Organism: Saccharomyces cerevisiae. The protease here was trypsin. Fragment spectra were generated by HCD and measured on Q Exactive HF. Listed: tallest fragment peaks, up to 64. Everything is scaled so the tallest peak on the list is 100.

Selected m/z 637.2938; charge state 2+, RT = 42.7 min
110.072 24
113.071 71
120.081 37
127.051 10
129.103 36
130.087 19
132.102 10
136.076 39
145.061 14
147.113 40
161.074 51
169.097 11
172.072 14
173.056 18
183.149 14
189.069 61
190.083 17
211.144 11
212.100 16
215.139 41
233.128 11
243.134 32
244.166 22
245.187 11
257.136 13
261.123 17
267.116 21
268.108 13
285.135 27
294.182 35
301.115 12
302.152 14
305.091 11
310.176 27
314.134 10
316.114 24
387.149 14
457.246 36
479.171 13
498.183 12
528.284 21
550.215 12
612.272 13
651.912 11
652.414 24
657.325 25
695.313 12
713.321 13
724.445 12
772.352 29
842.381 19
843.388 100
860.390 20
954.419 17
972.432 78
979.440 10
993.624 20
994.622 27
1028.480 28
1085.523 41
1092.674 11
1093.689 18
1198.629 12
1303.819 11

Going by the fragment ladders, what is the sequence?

Precursor at m/z 637.2938 and 2+, hence neutral mass 1272.573 Da.

y series, C-terminal end first, starting from the mass of water plus a proton (19.018):
y1 147.113: +128.095 = K
y2 294.182: +147.069 = F
y3 457.246: +163.064 = Y
y4 528.284: +71.038 = A
y5 657.325: +129.041 = E
y6 772.352: +115.027 = D
y7 843.388: +71.036 = A
y8 972.432: +129.044 = E
y9 1085.523: +113.091 = L/I
From the last y ion to the intact peptide (MH+): 188.06 = possibly G + M (order not shown)

b ions, from the N-terminus, starting at a proton (1.007):
b2 189.069: +188.062 = possibly G + M, or S + T (order not shown)
b3 302.152: +113.083 = L/I

From these steps alone: (188.062 Da)LEADEAYFK. Mass does not tell L from I, so L stands for either.

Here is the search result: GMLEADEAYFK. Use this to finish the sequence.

GM accounts for the 188.062 gap (calc. 188.062).
Peptide mass: 1272.570 Da (calculated).

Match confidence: very high
Identified fragments:
843.388: y7
972.432: y8
189.069: b2
161.074: a2
215.139: internal LE-CO
1085.523: y9
147.113: y1
136.076: Imm-Y
120.081: Imm-F
129.103: y1-H2O
457.246: y3
294.182: y2
243.134: internal LE
772.352: y6
657.325: y5
316.114: internal EAD
528.284: y4
130.087: y1-NH3
954.419: y8-H2O
302.152: b3
387.149: internal ADEA